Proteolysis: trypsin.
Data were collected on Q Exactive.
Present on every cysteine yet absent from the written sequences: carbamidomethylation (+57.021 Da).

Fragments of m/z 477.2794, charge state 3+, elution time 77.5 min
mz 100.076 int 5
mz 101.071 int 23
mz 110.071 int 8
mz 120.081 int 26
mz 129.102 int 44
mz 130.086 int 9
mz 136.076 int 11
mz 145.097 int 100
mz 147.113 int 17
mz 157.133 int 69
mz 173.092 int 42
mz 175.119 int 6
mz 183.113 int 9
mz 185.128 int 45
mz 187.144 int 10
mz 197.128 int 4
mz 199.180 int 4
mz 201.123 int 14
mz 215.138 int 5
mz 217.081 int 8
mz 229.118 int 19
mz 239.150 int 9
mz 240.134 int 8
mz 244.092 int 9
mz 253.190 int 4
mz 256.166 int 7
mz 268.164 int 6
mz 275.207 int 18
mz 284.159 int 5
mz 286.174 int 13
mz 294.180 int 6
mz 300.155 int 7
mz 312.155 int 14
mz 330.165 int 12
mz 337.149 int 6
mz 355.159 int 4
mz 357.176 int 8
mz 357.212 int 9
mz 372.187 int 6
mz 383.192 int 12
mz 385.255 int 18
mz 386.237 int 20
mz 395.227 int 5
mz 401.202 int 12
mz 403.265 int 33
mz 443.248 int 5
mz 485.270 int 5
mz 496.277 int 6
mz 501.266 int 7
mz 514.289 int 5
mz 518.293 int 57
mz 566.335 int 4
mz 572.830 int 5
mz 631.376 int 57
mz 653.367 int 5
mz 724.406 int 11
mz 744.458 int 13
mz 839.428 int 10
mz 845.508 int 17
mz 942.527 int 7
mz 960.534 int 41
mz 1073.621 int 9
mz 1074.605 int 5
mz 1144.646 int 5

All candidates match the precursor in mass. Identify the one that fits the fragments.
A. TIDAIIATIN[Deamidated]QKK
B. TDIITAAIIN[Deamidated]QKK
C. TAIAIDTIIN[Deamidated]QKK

Answer: C
Matching b and y ions: 9 for A, 9 for B and 14 for C.

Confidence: 99%
Fragment annotation: 147.113 = y1+; 275.207 = y2+; 403.265 = y3+; 518.293 = y4+; 631.376 = y5+; 744.458 = y6+; 845.508 = y7+; 960.534 = y8+; 1073.621 = y9+; 1144.646 = y10+; 572.830 = y10++; 173.092 = b2+; 286.174 = b3+; 357.212 = b4+; 129.102 = y1-H2O+; 130.086 = y1-NH3+; 385.255 = y3-H2O+; 386.237 = y3-NH3+; 501.266 = y4-NH3+; 942.527 = y8-H2O+; 268.164 = b3-H2O+; 145.097 = a2+; 157.133 = internal-AI-CO; 185.128 = internal-AI; 187.144 = internal-TI-CO; 197.128 = internal-TI-H2O; 201.123 = internal-ID-CO; 215.138 = internal-TI; 217.081 = internal-DT; 229.118 = internal-ID; 244.092 = internal-N[Deamidated]Q; 256.166 = internal-AIA; 300.155 = internal-AID; 312.155 = internal-IDT-H2O; 330.165 = internal-IDT; 357.176 = internal-IN[Deamidated]Q; 372.187 = internal-N[Deamidated]QK; 401.202 = internal-AIDT; 443.248 = internal-IDTI; 485.270 = internal-IN[Deamidated]QK; 101.071 = Imm-Q